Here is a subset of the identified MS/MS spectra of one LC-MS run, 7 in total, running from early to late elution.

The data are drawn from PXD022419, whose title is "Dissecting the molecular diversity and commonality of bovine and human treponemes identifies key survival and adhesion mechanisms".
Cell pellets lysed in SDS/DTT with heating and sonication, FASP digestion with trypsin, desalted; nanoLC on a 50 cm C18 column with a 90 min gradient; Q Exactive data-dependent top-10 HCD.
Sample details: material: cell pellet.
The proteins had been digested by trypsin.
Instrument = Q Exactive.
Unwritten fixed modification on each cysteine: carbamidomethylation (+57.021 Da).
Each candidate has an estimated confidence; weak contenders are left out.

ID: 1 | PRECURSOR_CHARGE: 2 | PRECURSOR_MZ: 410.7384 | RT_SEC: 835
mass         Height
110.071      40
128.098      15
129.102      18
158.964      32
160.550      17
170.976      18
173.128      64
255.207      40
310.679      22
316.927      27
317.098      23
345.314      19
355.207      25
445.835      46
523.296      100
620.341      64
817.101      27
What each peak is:
| m/z | ion |
|---|---|
| 355.207 | y3 +HAK |
| 523.296 | y5 +PA |
| 620.341 | y6 +P |
| 310.679 | y6^2 |
| 129.102 | y1-H2O |
| 173.128 | a2 |
| 110.071 | Imm-H |
ID: VTPPAHAK (very likely)
PTMs: none
Backbone bonds with an ion: 3 of 7
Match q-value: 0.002
Neutral mass: 819.462 Da

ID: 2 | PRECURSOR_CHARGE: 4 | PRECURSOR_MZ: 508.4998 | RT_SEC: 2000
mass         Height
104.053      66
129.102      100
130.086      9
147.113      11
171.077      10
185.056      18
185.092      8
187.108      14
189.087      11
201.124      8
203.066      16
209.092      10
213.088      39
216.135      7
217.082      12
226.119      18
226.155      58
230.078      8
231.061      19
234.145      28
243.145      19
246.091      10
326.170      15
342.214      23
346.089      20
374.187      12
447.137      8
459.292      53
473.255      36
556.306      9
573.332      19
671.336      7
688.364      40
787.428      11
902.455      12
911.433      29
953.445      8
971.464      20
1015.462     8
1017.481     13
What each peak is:
| m/z | ion |
|---|---|
| 147.113 | y1 +K |
| 234.145 | y2 +S |
| 459.292 | y4 +PK |
| 573.332 | y5 +N |
| 688.364 | y6 +D |
| 787.428 | y7 +V |
| 902.455 | y8 +D |
| 1017.481 | y9 +D |
| 246.091 | b2 +MN |
| 374.187 | b3 +K |
| 473.255 | b4 +V |
| 129.102 | y1-H2O |
| 130.086 | y1-NH3 |
| 216.135 | y2-H2O |
| 556.306 | y5-NH3 |
| 671.336 | y6-NH3 |
| 185.092 | internal-PD-CO |
| 189.087 | internal-TD-CO |
| 203.066 | internal-DD-CO |
| 213.088 | internal-PD |
| 217.082 | internal-TD |
| 226.155 | internal-PK |
| 230.078 | internal-DN |
| 231.061 | internal-DD |
| 243.145 | internal-NK |
| 326.170 | internal-PDL |
| 342.214 | internal-NKV |
| 346.089 | internal-DDD |
| 447.137 | internal-TDDD |
| 104.053 | Imm-M |
ID: MNKVPDLTDDDVDNPKSK (near certain)
PTMs: none
Backbone bonds with an ion: 11 of 17
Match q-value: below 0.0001
From protein: Cytoplasmic filament protein A (cfpA, Q9RR47)
Neutral mass: 2029.970 Da

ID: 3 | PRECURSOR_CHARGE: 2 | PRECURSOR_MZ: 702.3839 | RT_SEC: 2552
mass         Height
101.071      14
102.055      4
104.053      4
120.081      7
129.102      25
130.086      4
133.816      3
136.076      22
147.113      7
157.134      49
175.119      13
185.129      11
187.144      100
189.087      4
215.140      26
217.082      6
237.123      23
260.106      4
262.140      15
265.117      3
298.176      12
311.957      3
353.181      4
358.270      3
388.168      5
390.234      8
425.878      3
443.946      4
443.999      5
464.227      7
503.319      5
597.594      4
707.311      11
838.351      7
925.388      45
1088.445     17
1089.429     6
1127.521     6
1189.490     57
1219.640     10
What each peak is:
| m/z | ion |
|---|---|
| 147.113 | y1 +K |
| 262.140 | y2 +D |
| 390.234 | y3 +K |
| 503.319 | y4 +I |
| 1219.640 | y10 |
| 185.129 | b2 +AI |
| 129.102 | y1-H2O |
| 130.086 | y1-NH3 |
| 157.134 | a2 |
| 101.071 | Imm-Q |
| 102.055 | Imm-E |
| 104.053 | Imm-M |
ID: AISEMQQLIKDK (very likely)
PTMs: none
Backbone bonds with an ion: 5 of 11
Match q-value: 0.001
From protein: Cysteine--tRNA ligase (cysS, A0A0B7GS82)
Neutral mass: 1402.753 Da

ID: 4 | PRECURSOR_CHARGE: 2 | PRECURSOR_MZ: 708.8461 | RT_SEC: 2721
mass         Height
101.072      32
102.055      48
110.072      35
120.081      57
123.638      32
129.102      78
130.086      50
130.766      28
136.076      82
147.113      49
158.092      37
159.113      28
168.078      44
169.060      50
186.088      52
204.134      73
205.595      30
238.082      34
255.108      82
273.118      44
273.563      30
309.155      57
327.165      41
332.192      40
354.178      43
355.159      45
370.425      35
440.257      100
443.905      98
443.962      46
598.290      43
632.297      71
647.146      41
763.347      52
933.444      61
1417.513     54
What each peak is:
| m/z | ion |
|---|---|
| 147.113 | y1 +K |
| 204.134 | y2 +G |
| 332.192 | y4 +GA |
| 632.297 | y7 +GEN |
| 169.060 | b2 +[Gln->pyro-Glu]-QG |
| 355.159 | b4 +SV |
| 129.102 | y1-H2O |
| 130.086 | y1-NH3 |
| 238.082 | b3-H2O |
| 327.165 | a4 |
| 186.088 | internal-GAG |
| 101.072 | Imm-Q |
| 102.055 | Imm-E |
ID: [Gln->pyro-Glu]-QGSVIGLM[Oxidation]GENGAGK (very likely)
PTMs: cyclisation to pyroglutamate on the N-terminus and oxidation on M8
Backbone bonds with an ion: 6 of 14
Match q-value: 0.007
From protein: Ribose/galactose/methyl galactoside import ATP-binding protein (mglA, A0A0B7GQP1)
Neutral mass: 1415.678 Da

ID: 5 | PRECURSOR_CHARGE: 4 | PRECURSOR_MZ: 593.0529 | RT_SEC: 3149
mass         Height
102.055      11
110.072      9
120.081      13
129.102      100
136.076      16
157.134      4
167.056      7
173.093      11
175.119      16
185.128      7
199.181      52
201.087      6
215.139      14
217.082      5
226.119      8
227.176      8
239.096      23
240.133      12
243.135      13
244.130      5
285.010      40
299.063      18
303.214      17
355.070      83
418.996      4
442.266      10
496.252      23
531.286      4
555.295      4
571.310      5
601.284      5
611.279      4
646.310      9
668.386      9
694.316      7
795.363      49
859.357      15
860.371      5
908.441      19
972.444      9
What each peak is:
| m/z | ion |
|---|---|
| 175.119 | y1 +R |
| 496.252 | y4 +SSF |
| 611.279 | y5 +D |
| 859.357 | y7 +TM[Oxidation] |
| 972.444 | y8 +I |
| 227.176 | b2 +LI |
| 694.316 | y6-CH4SO |
| 795.363 | y7-CH4SO |
| 199.181 | a2 |
| 442.266 | internal-IAEK |
| 102.055 | Imm-E |
| 120.081 | Imm-F |
ID: LIAEKLEIDEDKITM[Oxidation]DSSFR (very likely)
PTMs: oxidation on M15
Backbone bonds with an ion: 6 of 19
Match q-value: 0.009
From protein: Acyl carrier protein (acpP, A0A0B7GWF3)
Neutral mass: 2368.182 Da

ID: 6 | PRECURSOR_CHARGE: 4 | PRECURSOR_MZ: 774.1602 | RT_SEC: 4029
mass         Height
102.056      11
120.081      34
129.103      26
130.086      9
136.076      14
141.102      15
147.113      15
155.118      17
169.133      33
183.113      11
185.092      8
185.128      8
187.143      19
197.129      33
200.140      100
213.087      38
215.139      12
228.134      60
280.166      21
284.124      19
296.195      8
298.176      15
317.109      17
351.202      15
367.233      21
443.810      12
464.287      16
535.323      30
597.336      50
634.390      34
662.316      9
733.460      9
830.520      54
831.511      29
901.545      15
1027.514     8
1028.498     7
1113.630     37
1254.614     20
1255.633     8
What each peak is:
| m/z | ion |
|---|---|
| 147.113 | y1 +K |
| 351.202 | y3 +GF |
| 464.287 | y4 +L |
| 535.323 | y5 +A |
| 634.390 | y6 +V |
| 733.460 | y7 +V |
| 367.233 | y7^2 |
| 830.520 | y8 +P |
| 901.545 | y9 +A |
| 1113.630 | y11 +PD |
| 228.134 | b2 +NI |
| 129.103 | y1-H2O |
| 130.086 | y1-NH3 |
| 200.140 | a2 |
| 169.133 | internal-PV-CO |
| 185.092 | internal-DP-CO |
| 185.128 | internal-IA |
| 187.143 | internal-TL-CO |
| 197.129 | internal-PV |
| 213.087 | internal-DP |
| 215.139 | internal-TL |
| 280.166 | internal-PVT-H2O |
| 284.124 | internal-PDA |
| 296.195 | internal-PVV |
| 298.176 | internal-PVT |
| 317.109 | internal-SND |
| 102.056 | Imm-E |
| 120.081 | Imm-F |
ID: NIALNLDKNEEPVTLSNDPDAPVVALGFK (very likely)
PTMs: none
Backbone bonds with an ion: 10 of 28
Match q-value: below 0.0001
From protein: Elongation factor G (fusA, A0A0B7GY56)
Neutral mass: 3092.612 Da

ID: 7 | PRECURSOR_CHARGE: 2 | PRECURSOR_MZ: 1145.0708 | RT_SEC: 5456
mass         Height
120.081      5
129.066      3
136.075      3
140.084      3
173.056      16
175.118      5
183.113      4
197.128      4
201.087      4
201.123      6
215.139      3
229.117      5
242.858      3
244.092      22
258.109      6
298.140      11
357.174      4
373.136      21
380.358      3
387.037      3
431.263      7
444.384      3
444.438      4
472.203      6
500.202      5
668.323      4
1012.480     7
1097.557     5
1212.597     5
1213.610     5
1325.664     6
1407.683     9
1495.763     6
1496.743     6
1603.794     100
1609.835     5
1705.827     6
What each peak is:
| m/z | ion |
|---|---|
| 175.118 | y1 +R |
| 1012.480 | y9 |
| 1407.683 | y12 +FTF |
| 1603.794 | y14 +PV |
| 173.056 | b2 +DG |
| 244.092 | b3 +A |
| 373.136 | b4 +E |
| 472.203 | b5 +V |
| 1495.763 | b14 |
| 668.323 | b7-H2O |
| 129.066 | internal-GA |
| 197.128 | internal-PV |
| 201.087 | internal-AE |
| 201.123 | internal-EV-CO |
| 215.139 | internal-LT |
| 229.117 | internal-EV |
| 258.109 | internal-GAE |
| 357.174 | internal-GAEV |
| 120.081 | Imm-F |
ID: DGAEVLTPVFTFFASTSCIAR (very likely)
PTMs: only the fixed ones
Backbone bonds with an ion: 9 of 20
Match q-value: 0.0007
Neutral mass: 2288.127 Da